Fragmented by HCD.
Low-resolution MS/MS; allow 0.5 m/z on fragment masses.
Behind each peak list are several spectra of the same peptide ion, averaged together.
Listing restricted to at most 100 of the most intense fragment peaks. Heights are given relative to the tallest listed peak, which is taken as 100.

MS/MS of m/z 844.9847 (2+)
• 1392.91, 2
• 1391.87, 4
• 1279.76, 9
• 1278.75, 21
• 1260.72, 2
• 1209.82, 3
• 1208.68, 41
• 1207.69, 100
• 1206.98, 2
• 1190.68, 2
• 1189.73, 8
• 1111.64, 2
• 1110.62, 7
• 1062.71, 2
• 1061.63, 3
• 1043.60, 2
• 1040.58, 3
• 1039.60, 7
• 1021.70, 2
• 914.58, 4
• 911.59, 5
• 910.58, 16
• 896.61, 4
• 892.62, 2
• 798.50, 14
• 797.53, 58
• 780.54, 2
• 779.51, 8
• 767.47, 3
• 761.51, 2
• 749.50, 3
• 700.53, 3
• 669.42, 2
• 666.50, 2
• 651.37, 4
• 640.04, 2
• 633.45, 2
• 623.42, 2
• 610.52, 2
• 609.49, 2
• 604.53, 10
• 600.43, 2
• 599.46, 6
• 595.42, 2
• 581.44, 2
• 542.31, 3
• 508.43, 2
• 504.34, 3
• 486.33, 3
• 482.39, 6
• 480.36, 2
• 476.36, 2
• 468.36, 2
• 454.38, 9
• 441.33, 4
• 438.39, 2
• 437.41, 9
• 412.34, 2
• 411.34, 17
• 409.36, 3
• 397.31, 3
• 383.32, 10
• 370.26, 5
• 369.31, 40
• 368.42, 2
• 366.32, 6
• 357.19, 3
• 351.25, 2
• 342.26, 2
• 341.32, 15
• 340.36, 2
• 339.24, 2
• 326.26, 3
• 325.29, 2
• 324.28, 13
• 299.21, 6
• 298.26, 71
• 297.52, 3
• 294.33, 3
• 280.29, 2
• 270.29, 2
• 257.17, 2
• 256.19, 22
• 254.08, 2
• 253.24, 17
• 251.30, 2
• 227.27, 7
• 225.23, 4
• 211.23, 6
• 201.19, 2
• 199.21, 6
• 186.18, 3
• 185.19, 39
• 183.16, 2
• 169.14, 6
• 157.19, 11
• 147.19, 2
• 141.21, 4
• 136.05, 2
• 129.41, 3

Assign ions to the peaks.
y1 147.19
y2 294.33
y3 441.33
y4 542.31
y5 599.46
y6 700.53
y7 797.53
y8 910.58
y9 1039.60
y10 1110.62
y11 1207.69
y11++ 604.53
y12 1278.75
y12++ 640.04
y13 1391.87
b2 185.19
b3 298.26
b4 411.34
b5 482.39
y11-H2O 1189.73
b3-H2O 280.29
b8-H2O 761.51
a2 157.19
a3 270.29
a4 383.32
a5 454.38
b4 iso1 412.34
y5 iso1 600.43
y7 iso1 798.50
y8 iso1 911.59
y9 iso1 1040.58
y10 iso1 1111.64
y11 iso1 1208.68
y12 iso1 1279.76
y13 iso1 1392.91

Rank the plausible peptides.
LALLAPAELPTGTFFK
Confidence in the match: high

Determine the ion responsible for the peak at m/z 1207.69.
The ion y11 accounts for m/z 1207.69: the last 11 residues (PAELPTGTFFK), charge 1+.